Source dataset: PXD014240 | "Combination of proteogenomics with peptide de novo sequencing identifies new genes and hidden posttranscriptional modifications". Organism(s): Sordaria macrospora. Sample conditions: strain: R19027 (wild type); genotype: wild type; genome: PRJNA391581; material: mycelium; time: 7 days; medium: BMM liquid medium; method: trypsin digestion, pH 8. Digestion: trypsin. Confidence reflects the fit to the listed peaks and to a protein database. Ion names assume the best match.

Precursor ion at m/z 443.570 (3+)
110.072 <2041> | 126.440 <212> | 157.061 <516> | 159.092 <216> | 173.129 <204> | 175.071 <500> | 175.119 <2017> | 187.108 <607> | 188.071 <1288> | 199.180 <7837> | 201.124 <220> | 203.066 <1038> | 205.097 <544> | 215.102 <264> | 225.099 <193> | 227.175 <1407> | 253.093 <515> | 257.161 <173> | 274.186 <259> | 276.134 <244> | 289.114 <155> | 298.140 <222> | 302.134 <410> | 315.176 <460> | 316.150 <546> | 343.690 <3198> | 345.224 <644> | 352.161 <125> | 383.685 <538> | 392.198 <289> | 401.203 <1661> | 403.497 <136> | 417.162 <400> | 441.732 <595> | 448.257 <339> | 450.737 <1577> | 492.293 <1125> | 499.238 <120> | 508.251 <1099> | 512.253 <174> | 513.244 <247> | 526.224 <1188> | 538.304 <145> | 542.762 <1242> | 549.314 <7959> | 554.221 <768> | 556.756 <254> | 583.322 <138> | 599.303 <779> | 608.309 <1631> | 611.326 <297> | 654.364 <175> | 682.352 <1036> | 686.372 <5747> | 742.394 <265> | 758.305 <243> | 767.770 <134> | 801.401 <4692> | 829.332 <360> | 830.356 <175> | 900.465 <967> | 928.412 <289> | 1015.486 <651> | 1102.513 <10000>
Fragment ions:
175.119 → y1
274.186 → y2
345.224 → y3
492.293 → y4
549.314 → y5
686.372 → y6
343.690 → y6++
801.401 → y7
401.203 → y7++
900.465 → y8
450.737 → y8++
1015.486 → y9
508.251 → y9++
608.309 → y11++
227.175 → b2
257.161 → y2-NH3
392.198 → y7-H2O++
441.732 → y8-H2O++
542.762 → y10-H2O++
599.303 → y11-H2O++
199.180 → a2
173.129 → internal LS-CO
175.071 → internal SD-CO
187.108 → internal DV-CO
201.124 → internal LS
203.066 → internal SD
205.097 → internal GF
215.102 → internal DV
225.099 → internal DH-CO
253.093 → internal DH
276.134 → internal GFA
298.140 → internal LSD-H2O
302.134 → internal SDV
316.150 → internal LSD
352.161 → internal VDH
417.162 → internal SDVD
110.072 → H immonium
What it could be:
1. LLSDVDHGFAVR - confident
Theoretical neutral mass: 1327.6884 Da; Intensity explained: 73%; Backbone bonds with an ion: 11 of 11; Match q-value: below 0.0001; Organism: Sordaria macrospora; Precursor neutral mass: 1327.688 Da; Specificity: one end was not made by the enzyme; Residues whose order the peaks leave open: none